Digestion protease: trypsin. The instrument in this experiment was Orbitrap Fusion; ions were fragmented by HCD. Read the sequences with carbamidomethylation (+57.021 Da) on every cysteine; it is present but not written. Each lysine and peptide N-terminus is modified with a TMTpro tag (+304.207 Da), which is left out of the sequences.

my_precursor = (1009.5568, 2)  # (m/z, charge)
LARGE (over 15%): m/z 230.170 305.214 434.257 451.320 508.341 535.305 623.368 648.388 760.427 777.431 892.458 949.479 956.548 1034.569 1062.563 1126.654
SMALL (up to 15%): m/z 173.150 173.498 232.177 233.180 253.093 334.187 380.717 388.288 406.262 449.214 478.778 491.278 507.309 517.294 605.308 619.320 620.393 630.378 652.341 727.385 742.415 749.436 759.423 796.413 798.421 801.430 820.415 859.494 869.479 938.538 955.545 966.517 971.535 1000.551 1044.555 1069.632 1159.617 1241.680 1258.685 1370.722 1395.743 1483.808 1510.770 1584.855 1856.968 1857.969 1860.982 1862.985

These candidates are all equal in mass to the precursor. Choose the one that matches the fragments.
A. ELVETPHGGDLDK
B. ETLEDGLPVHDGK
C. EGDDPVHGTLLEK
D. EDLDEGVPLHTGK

Choose B, ETLEDGLPVHDGK.

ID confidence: 99%
Assignments:
- 451.320: y1
- 508.341: y2
- 623.368: y3
- 760.427: y4
- 859.494: y5
- 956.548: y6
- 478.778: y6 2+
- 1069.632: y7
- 1126.654: y8
- 1241.680: y9
- 1370.722: y10
- 1483.808: y11
- 1584.855: y12
- 434.257: b1
- 535.305: b2
- 648.388: b3
- 777.431: b4
- 892.458: b5
- 949.479: b6
- 1062.563: b7
- 1159.617: b8
- 1258.685: b9
- 1395.743: b10
- 1510.770: b11
- 742.415: y4-H2O
- 938.538: y6-H2O
- 517.294: b2-H2O
- 630.378: b3-H2O
- 759.423: b4-H2O
- 1044.555: b7-H2O
- 406.262: a1
- 507.309: a2
- 620.393: a3
- 749.436: a4
- 1034.569: a7
- 1000.551: precursor-H2O 2+
- 253.093: internal-HD
- 334.187: internal-PVH
- 449.214: internal-PVHD
- 305.214: whole tag